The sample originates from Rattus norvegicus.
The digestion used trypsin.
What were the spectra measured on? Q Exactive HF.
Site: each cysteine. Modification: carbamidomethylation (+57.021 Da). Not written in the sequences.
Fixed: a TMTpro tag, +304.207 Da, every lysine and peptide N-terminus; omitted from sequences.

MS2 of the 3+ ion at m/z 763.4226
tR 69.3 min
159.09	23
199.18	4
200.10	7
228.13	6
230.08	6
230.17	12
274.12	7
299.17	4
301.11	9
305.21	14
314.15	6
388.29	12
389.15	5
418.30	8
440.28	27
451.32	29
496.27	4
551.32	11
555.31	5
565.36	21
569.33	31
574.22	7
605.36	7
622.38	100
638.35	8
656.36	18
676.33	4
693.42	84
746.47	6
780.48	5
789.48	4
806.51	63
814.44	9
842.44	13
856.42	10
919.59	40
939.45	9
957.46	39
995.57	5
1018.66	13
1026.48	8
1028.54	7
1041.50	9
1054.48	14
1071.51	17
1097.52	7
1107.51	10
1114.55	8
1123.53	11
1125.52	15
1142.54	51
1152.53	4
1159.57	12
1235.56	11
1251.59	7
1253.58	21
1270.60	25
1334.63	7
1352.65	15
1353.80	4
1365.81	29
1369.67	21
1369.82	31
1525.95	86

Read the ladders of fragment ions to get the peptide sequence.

The precursor ion at m/z 763.4226 carries charge 3+, so its neutral mass is 2287.246 Da.

From a start of water plus a proton (19.018), the y ions read from the C-terminal end:
y1 451.32: +432.30 = K(+304.21)
y2 565.36: +114.04 = N
y3 622.38: +57.02 = G
y4 693.42: +71.04 = A
y5 806.51: +113.09 = L/I
y6 919.59: +113.08 = L/I
y7 1018.66: +99.07 = V
Subtracting the last y ion from MH+: 1269.59 = an unassigned stretch

b ladder, starting at 1.007 for a proton, read from the N-terminus:
b2 569.33: +568.32 = a gap that fits T + Y, after taking off the terminal +304.21 (order open)
b3 656.36: +87.03 = S
b4 842.44: +186.08 = W
b5 957.46: +115.02 = D
b6 1071.51: +114.05 = N
b7 1142.54: +71.03 = A
b8 1270.60: +128.06 = Q
b9 1369.67: +99.07 = V

Together the steps give (568.32 Da)SWDNAQVLLAGNK, with each open stretch written as its mass. L is written for L/I.

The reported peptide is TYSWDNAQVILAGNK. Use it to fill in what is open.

568.32: (+304.21)-TY, 568.318 by calculation
Peptide mass: 2287.246 Da (calculated).

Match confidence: 99%
Assignments:
y1 451.32
y2 565.36
y3 622.38
y4 693.42
y5 806.51
y6 919.59
y7 1018.66
b2 569.33
b3 656.36
b4 842.44
b5 957.46
b6 1071.51
b7 1142.54
b8 1270.60
b9 1369.67
y3-NH3 605.36
y5-NH3 789.48
b2-H2O 551.32
b3-H2O 638.35
b5-H2O 939.45
b6-NH3 1054.48
b7-NH3 1125.52
b8-NH3 1253.58
b9-NH3 1352.65
a4 814.44
a7 1114.55
int AQ 200.10
int QV 228.13
int DN 230.08
int SW 274.12
int AQV 299.17
int DNA 301.11
int NAQ 314.15
int SWD 389.15
imm. W 159.09
intact tag 305.21